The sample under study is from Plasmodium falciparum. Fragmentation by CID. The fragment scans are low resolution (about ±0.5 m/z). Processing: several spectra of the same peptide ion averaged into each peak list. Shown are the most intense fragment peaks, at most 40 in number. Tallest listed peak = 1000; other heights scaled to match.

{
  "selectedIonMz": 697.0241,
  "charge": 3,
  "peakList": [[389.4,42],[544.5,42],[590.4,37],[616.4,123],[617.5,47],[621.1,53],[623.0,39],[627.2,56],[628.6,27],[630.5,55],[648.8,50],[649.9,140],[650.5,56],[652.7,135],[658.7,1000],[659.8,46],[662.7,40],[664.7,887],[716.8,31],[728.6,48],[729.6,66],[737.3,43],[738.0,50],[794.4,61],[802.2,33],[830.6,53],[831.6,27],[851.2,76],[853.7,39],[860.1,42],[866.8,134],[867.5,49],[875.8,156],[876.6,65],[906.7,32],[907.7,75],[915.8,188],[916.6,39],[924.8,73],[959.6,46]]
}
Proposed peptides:
1. IKESTS(ph)FEKETLNILTR (65%)
2. IKES(ph)TSFEKETLNILTR (20%)
3. IKEST(ph)SFEKETLNILTR (10%)
Marked peaks under the best match:
* 389.4 = y3
* 616.4 = y5
* 617.5 = y5 isotope
* 630.5 = b10^2+
* 664.7 = precursor-H3PO4^3+
* 729.6 = y6
* 794.4 = b13^2+
* 802.2 = b14-H3PO4^2+
* 830.6 = y7
* 831.6 = y7 isotope
* 860.1 = y14^2+
* 875.8 = y15-H3PO4^2+
* 907.7 = b15^2+
* 915.8 = y15-H2O^2+
* 959.6 = y8